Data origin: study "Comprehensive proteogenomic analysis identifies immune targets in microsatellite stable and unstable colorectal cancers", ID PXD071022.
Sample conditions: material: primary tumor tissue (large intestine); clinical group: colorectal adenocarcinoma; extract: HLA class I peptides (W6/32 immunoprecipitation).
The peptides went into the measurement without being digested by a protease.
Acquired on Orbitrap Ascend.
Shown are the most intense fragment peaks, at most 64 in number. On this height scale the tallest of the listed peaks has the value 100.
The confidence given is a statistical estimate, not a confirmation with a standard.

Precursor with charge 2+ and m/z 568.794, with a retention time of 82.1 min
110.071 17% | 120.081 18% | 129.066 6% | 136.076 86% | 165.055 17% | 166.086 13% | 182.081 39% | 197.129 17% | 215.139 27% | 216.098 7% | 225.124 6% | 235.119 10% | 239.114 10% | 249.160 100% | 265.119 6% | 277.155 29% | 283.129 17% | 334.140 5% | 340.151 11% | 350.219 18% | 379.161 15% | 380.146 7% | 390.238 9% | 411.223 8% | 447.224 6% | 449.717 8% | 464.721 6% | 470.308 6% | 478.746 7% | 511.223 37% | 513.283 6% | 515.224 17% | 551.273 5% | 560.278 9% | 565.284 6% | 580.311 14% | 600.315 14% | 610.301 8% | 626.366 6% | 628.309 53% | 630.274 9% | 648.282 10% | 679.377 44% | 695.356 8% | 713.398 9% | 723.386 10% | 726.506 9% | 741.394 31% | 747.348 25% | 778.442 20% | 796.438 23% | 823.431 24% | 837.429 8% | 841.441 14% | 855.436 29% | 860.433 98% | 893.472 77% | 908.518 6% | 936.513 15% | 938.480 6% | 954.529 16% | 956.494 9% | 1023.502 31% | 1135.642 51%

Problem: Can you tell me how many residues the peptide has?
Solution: 9 residues in total.

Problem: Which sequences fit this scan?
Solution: LYIVHPTM[+15.9949]F (secure, 99%)

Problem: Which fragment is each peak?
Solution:
110.071 imm H
120.081 imm F
136.076 imm Y
166.086 y1
249.160 a2
277.155 b2
350.219 int(IVH)
390.238 b3
447.224 y4-CH4SO
511.223 y4
513.283 int(YIVH)
560.278 precursor-NH3++
626.366 b5
630.274 y5-H2O
648.282 y5
747.348 y6
796.438 y7-CH4SO
860.433 y7
1023.502 y8
Looks chimeric with: HTEFLLNTY, charge 2, m/z 569.28; its peaks: y1 182.081, b2 239.114, y2 283.129, b4 515.224, b5 628.309, b6 741.394, b7 855.436